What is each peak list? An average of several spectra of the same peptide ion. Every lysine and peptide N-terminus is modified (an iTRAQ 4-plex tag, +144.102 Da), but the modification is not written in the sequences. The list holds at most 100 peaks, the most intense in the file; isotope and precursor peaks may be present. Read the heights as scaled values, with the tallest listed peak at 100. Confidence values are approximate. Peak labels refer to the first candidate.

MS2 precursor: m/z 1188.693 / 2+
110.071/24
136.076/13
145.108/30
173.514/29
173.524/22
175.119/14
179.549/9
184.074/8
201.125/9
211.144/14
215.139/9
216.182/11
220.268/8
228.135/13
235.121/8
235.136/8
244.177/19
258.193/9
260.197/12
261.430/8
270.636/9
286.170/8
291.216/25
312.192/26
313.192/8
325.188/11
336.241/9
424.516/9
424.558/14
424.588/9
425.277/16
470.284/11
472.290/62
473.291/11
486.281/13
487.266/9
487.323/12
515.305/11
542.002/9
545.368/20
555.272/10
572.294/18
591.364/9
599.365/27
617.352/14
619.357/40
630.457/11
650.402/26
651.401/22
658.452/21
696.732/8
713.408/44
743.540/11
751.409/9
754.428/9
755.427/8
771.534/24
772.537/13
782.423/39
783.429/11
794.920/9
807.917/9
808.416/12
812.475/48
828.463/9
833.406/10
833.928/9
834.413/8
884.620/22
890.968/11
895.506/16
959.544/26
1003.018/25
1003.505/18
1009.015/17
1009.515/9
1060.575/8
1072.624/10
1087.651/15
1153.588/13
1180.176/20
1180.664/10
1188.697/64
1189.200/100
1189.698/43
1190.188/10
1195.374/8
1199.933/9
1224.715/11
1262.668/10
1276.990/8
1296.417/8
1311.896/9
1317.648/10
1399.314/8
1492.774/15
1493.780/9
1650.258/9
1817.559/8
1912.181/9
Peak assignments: y1 +R = 175.119, y4 +PWN = 572.294, y6 +FN = 833.406, y12 = 1492.774, b2 +KQ = 545.368, b3 +L = 658.452, b4 +L = 771.534, b5 +L = 884.620, y4-NH3 = 555.272, y13-NH3 2+ = 794.920, b9-H2O 2+ = 650.402, a3 = 630.457, a4 = 743.540, parent-NH3 2+ = 1180.176, parent 2+ = 1188.697, intact tag = 145.108, b4 isotope = 772.537, y6 isotope = 834.413, parent-NH3 2+ isotope = 1180.664, parent 2+ isotope = 1189.200, parent 2+ 2nd isotope = 1189.698, parent 2+ 3rd isotope = 1190.188, y12 isotope = 1493.780
Rank 1: KQLLLGQFTLLFNPWNR
Chance of being right: 0.90
Modifications: only the fixed ones
Elemental formula: C108[13C]6H178N28[15N]2O25
Matched intensity: 32%

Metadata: This one is from Plasmodium falciparum. Ion dissociation was performed by HCD.